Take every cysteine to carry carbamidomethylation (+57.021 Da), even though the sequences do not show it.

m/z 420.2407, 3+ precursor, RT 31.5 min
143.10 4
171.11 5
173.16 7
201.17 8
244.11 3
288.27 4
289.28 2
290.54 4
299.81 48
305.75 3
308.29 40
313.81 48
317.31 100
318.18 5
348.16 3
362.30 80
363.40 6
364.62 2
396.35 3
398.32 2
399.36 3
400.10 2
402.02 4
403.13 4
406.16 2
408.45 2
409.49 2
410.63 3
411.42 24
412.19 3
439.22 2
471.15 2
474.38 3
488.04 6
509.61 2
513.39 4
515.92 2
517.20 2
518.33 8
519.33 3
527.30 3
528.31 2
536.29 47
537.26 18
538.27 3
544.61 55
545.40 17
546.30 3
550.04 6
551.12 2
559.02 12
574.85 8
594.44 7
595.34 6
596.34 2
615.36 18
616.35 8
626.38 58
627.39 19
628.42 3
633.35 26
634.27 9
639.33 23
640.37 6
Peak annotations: 317.31 is y5++ | 362.30 is b7++ | 626.38 is b6 | 313.81 is b6++ | 536.29 is y4 | 633.35 is y5 | 627.39 is b6 13C | 537.26 is y4 13C | 615.36 is y5-H2O | 559.02 is y9++ | 634.27 is y5 13C | 518.33 is y4-H2O | 616.35 is y5-H2O 13C | 513.39 is b5 | 143.10 is b2 | 398.32 is b4 | 439.22 is y3
Shortlist:
* AAVRDIPPTYR [75%]
* AAVRDLPPTYR [20%]
Leucine and isoleucine cannot be told apart here.
Observed mass: 1257.700 Da

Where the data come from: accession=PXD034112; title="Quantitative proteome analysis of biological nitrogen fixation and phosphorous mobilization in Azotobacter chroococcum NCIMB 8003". Recorded for this sample: organism: Azotobacter chroococcum; strain: NCIMB 8003; material: cells. Protease for the digest: trypsin. MS instrument: Orbitrap Fusion | fragmentation: CID. Fragment m/z values are accurate only to about 0.5.